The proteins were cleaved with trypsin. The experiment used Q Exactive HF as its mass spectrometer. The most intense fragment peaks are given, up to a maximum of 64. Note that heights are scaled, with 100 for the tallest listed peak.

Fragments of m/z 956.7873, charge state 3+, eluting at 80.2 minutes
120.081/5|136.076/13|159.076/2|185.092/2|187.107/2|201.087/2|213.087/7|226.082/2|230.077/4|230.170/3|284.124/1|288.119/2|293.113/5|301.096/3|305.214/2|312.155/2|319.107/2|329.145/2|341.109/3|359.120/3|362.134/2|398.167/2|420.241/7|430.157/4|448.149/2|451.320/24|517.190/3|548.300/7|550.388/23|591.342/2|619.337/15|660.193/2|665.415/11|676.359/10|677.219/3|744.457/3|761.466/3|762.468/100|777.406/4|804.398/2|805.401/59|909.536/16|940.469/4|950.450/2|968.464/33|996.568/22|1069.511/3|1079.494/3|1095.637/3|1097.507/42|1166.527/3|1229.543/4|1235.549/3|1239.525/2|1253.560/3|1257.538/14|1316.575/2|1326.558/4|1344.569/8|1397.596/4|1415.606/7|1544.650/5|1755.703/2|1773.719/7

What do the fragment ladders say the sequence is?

Converting the precursor at m/z 956.7873 (3+) to neutral mass gives 2867.340 Da.

From the C-terminus, the y series, with water plus one proton (19.018) as its origin:
y1 451.320: +432.302 = K(+304.21)
y2 550.388: +99.068 = V
y3 665.415: +115.027 = D
y4 762.468: +97.053 = P
y5 909.536: +147.068 = F
y6 996.568: +87.032 = S
y7 1095.637: +99.069 = V
Gap from the last y ion to MH+: 1772.71 = a gap of unknown composition

b ladder as read from the N-terminus, with a proton (1.007) as the base:
b1 420.241: +419.234 = D with the terminal +304.21
b2 548.300: +128.059 = Q
b3 619.337: +71.037 = A
b4 676.359: +57.022 = G
b5 805.401: +129.042 = E
b6 968.464: +163.063 = Y
b7 1097.507: +129.043 = E
b8 1257.538: +160.031 = C(+57.02)
b9 1344.569: +87.031 = S
b10 1415.606: +71.037 = A
b11 1544.650: +129.044 = E
b13 1773.719: +229.069 = a gap that may be D + N (this step gives no order)

That gives (+304.21)-DQAGEYEC(+57.02)SAE{229.069}VSFPDVK(+304.21); these steps do not settle the rest.

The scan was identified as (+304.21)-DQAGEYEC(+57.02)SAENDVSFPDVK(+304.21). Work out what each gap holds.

Gap 229.069 -> ND (229.070)
Whole peptide: calculated 2867.342 Da, measured 2867.340.

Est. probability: 0.99
Ion assignments: 120.081 (Imm-F) | 136.076 (Imm-Y) | 159.076 (internal SA) | 185.092 (internal PD-CO) | 187.107 (internal VS) | 201.087 (internal AE) | 213.087 (internal PD) | 230.077 (internal ND) | 288.119 (internal SAE) | 293.113 (internal EY) | 301.096 (internal C(+57.02)SA-H2O) | 305.214 (tag ion) | 312.155 (internal PDV) | 319.107 (internal C(+57.02)SA) | 329.145 (internal NDV) | 341.109 (internal END-H2O) | 359.120 (internal END) | 420.241 (b1) | 430.157 (internal AEND) | 448.149 (internal EC(+57.02)SA) | 451.320 (y1) | 548.300 (b2) | 550.388 (y2) | 591.342 (a3) | 619.337 (b3) | 665.415 (y3) | 676.359 (b4) | 744.457 (y4-H2O) | 762.468 (y4) | 777.406 (a5) | 805.401 (b5) | 909.536 (y5) | 940.469 (a6) | 950.450 (b6-H2O) | 968.464 (b6) | 996.568 (y6) | 1069.511 (a7) | 1079.494 (b7-H2O) | 1095.637 (y7) | 1097.507 (b7) | 1229.543 (a8) | 1239.525 (b8-H2O) | 1257.538 (b8) | 1316.575 (a9) | 1326.558 (b9-H2O) | 1344.569 (b9) | 1397.596 (b10-H2O) | 1415.606 (b10) | 1544.650 (b11) | 1755.703 (b13-H2O) | 1773.719 (b13)